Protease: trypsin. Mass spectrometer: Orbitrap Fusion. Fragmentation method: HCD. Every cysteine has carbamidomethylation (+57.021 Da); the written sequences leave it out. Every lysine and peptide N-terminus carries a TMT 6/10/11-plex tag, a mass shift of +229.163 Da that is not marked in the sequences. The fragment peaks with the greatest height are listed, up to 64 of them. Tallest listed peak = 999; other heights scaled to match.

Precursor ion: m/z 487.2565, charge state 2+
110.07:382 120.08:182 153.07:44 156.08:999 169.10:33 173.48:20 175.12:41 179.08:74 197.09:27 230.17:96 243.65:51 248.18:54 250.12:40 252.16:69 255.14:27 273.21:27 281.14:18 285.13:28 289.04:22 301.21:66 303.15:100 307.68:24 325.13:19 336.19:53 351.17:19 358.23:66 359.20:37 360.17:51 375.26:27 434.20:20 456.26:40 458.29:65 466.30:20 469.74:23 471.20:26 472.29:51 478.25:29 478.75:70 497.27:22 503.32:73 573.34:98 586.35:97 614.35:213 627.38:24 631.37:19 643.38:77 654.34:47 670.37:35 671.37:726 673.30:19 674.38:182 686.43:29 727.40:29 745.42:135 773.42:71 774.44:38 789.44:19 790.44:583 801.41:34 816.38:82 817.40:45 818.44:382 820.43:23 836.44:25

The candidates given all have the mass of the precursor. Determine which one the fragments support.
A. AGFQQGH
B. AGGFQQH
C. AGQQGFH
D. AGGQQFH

It is C, AGQQGFH. Ion types: b and y; matched: 5 for A, 5 for B, 9 for C and 7 for D.

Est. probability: 0.95
Assignments:
m/z 110.07: immonium H
m/z 120.08: immonium F
m/z 156.08: y1
m/z 230.17: intact tag
m/z 273.21: a1
m/z 285.13: y2-H2O
m/z 301.21: b1
m/z 303.15: y2
m/z 358.23: b2
m/z 360.17: y3
m/z 458.29: a3
m/z 471.20: y4-NH3
m/z 478.25: precursor-H2O²⁺
m/z 478.75: precursor-NH3²⁺
m/z 586.35: a4
m/z 614.35: b4
m/z 643.38: a5
m/z 654.34: b5-NH3
m/z 671.37: b5
m/z 673.30: y6
m/z 790.44: a6
m/z 801.41: b6-NH3
m/z 818.44: b6